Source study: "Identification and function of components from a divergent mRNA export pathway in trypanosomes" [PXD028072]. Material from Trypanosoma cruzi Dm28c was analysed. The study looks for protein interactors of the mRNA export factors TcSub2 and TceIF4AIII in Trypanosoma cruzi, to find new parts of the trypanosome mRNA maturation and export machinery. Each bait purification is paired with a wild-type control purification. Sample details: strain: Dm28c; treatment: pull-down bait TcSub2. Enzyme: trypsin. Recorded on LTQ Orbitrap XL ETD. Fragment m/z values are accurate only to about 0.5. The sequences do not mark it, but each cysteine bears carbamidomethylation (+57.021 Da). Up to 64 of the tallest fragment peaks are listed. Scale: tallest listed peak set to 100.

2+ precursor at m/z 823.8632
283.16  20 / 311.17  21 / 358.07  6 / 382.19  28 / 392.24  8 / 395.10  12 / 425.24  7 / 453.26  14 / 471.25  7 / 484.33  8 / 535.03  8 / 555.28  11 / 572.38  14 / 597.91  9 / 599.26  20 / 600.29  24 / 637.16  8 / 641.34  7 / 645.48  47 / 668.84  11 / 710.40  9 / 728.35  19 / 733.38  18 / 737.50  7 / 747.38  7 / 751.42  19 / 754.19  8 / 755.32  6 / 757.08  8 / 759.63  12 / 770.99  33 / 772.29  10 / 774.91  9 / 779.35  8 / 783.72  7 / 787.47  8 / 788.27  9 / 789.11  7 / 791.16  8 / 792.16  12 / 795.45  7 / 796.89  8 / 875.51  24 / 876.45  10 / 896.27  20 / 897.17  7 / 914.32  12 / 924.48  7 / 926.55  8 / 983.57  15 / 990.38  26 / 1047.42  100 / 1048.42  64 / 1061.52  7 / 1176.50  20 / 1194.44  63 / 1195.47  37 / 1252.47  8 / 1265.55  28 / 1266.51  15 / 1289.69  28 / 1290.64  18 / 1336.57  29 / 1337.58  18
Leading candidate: YFAAFGDFEGFTM[Oxidation]K
Confidence in the match: 99%
Elemental formula: C79H103N15O22S; Precursor mass error: -0.3 ppm; Protein match: RRM domain-containing protein (TCDM_01744, V5BNU6); Position in protein: 40-53
Identified fragments: 283.16 = a2, 311.17 = b2, 382.19 = b3, 395.10 = y3, 425.24 = a4, 453.26 = b4, 572.38 = a5, 597.91 = y10(2+), 599.26 = y5, 600.29 = b5, 668.84 = y12(2+), 710.40 = y6-H2O, 728.35 = y6, 754.19 = b7-H2O, 772.29 = b7, 875.51 = y7, 876.45 = y7 isotope, 990.38 = y8, 1047.42 = y9, 1176.50 = y10-H2O, 1194.44 = y10, 1195.47 = y10 isotope, 1252.47 = b11, 1265.55 = y11, 1266.51 = y11 isotope, 1336.57 = y12, 1337.58 = y12 isotope